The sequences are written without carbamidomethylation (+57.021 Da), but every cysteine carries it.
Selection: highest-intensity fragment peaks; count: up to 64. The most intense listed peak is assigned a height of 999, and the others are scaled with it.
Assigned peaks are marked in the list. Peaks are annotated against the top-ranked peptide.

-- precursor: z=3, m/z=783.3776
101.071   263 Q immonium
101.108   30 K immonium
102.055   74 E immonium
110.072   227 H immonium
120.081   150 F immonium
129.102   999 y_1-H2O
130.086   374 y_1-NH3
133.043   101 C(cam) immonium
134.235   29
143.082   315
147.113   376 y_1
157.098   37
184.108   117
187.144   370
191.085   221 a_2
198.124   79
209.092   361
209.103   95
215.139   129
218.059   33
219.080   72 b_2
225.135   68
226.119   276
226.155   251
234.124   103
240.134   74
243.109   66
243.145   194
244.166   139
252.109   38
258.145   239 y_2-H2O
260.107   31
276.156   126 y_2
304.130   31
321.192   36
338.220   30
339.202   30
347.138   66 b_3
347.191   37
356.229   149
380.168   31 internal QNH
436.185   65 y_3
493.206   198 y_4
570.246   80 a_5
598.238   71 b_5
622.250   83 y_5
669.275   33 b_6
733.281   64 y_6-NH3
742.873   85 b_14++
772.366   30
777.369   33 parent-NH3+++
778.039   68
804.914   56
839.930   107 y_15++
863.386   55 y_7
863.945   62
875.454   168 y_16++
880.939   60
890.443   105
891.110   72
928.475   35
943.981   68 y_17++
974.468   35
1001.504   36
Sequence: SMQNHAAVFRVGSVLQEGCEK with an M+1 precursor (prob. 0.85)
PTMs: only the fixed ones
Chemical formula: C98H159N31O32S2
Protein match: Succinate dehydrogenase [ubiquinone] flavoprotein subunit, mitochondrial (Sdha, Q8K2B3)
Measured neutral mass: 2347.111 Da (M+1 peak)

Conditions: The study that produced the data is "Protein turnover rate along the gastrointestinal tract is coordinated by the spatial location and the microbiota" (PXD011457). Organism of origin: Mus musculus. Conditions of this sample: fraction: SAX fraction pH 11. The protease here was trypsin. Fragmentation was done with HCD.